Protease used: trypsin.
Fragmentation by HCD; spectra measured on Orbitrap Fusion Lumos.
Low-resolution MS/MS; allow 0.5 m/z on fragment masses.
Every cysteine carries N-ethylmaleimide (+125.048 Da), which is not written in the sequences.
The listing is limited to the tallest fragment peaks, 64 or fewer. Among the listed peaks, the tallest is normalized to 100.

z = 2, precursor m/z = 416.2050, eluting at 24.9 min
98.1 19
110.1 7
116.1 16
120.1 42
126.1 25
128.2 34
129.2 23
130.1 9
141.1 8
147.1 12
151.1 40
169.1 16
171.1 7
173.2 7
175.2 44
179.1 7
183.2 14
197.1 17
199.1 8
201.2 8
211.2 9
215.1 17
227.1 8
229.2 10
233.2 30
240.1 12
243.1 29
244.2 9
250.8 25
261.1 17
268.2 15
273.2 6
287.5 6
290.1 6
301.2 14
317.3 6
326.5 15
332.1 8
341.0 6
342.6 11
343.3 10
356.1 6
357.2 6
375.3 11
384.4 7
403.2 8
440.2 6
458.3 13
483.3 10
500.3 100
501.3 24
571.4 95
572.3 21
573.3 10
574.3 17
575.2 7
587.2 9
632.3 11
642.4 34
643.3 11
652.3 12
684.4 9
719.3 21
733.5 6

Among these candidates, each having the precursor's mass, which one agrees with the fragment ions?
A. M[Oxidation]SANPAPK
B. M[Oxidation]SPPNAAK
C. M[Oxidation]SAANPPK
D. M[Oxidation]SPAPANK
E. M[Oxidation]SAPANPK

D (M[Oxidation]SPAPANK).

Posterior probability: 0.85
Peaks accounted for: a1 (120.1); y1 (147.1); y5²⁺ (250.8); y2 (261.1); b4 (403.2); y5 (500.3); y5 13C (501.3); b6 (571.4); b6 13C (572.3); y7 (684.4)